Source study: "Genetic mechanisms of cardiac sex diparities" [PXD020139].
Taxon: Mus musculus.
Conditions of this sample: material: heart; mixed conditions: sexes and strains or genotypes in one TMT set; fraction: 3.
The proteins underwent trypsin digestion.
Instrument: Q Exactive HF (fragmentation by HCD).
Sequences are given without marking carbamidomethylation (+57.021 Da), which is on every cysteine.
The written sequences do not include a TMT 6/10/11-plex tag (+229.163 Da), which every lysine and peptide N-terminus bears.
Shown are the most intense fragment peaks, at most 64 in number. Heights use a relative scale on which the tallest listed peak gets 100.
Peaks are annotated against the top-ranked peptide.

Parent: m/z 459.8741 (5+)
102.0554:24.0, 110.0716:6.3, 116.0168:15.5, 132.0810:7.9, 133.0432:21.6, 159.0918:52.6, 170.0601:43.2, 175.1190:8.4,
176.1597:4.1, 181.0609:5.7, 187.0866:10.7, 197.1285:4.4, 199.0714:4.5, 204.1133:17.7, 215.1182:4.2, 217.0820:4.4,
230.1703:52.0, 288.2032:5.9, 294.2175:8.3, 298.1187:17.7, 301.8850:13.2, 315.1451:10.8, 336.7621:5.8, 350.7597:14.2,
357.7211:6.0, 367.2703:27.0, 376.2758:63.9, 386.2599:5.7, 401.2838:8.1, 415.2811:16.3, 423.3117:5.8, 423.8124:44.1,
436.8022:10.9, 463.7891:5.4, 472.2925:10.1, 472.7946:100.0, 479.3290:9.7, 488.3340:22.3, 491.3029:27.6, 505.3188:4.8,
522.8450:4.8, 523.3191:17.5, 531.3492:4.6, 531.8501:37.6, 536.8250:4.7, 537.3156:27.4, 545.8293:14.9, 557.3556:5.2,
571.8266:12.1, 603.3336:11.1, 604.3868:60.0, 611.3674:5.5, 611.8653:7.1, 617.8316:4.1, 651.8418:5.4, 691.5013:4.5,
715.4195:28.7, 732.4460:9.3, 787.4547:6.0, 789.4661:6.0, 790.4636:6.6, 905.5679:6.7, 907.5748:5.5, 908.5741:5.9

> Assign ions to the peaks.
mz,ion
102.06,Imm-E
133.04,Imm-C(cam)
230.17,cleaved tag
294.22,b1++
350.76,b2++
367.27,y2++
376.28,y1+
415.28,b3++
423.81,y3++
463.79,b4-H2O++
472.79,b4++
479.33,y4-H2O++
488.33,y4++
522.85,y5-H2O++
531.85,y5++
537.32,b5++
611.87,y6++
651.84,b7-H2O++

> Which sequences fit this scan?
KLEDECSELKK
Match probability: 99%

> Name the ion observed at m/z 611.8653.
The peak at m/z 611.8653 is assigned to y6++, which represents the last 6 residues (CSELKK), charge 2+.

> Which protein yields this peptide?
Myosin-2 (Myh2, G3UW82), residues 949 to 959 (not unique: other genes encoding it, 6).

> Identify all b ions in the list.
b1, b2, b3, b4 and b5.